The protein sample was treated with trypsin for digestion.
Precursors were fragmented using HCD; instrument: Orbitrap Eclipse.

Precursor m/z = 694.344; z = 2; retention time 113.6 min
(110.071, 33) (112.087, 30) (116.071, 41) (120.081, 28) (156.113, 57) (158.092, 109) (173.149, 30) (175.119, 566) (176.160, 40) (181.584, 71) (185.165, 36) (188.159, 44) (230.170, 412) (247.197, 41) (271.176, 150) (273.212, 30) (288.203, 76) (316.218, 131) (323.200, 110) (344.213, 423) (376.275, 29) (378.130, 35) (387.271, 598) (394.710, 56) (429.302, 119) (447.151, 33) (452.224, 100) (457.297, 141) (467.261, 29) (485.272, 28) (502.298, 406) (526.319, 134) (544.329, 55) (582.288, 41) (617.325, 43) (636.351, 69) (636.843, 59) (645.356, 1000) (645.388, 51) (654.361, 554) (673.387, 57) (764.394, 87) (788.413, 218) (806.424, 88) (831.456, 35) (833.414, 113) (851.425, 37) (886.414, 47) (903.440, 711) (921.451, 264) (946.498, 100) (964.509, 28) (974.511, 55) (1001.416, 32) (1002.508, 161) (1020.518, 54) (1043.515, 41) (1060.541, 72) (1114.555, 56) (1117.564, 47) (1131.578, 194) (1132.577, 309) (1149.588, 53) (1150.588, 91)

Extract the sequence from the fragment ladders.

For precursor m/z 694.344 and charge 2+: neutral mass 1386.673 Da.

In the y series, reading runs from the C-terminus and begins at water plus a proton (19.018):
y1 175.119: +156.101 = R
y2 288.203: +113.084 = L/I
y3 387.271: +99.068 = V
y4 502.298: +115.027 = D
y5 617.325: +115.027 = D
y6 764.394: +147.069 = F
From: last y ion; to: whole peptide (MH+); difference: 623.29 = residues not identified by this step

In the b series, reading runs from the N-terminus and begins at a proton (1.007):
b1 344.213: +343.206 = N with the terminal +229.16
b2 457.297: +113.084 = L/I
b? 1001.416: +544.119 = residues not identified by this step
Step from the last b ion to MH+ less water: 368.25 = residues not identified by this step

Across the two ladders, b 457.297 to the complement of y 764.394: 167.00 = S(+79.97)

The matched peptide is [+229.1629]-NIS[+79.9663]FDDVLR, calculated mass 1386.675 Da. The ladders do not distinguish L from I.

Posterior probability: 0.99
Peak annotations: 175.119 = y1 +R, 288.203 = y2 +L, 387.271 = y3 +V, 502.298 = y4 +D, 617.325 = y5 +D, 764.394 = y6 +F, 344.213 = b1 +[+229.1629]-N, 457.297 = b2 +I, 1001.416 = b6, 158.092 = y1-NH3, 271.176 = y2-NH3, 485.272 = y4-NH3, 833.414 = y7-H3PO4, 946.498 = y8-H3PO4, 526.319 = b3-H3PO4, 673.387 = b4-H3PO4, 788.413 = b5-H3PO4, 903.440 = b6-H3PO4, 1002.508 = b7-H3PO4, 316.218 = a1, 429.302 = a2, 645.356 = precursor-H3PO4++, 378.130 = internal-FDD, 112.087 = Imm-R-NH3, 120.081 = Imm-F, 230.170 = cleaved tag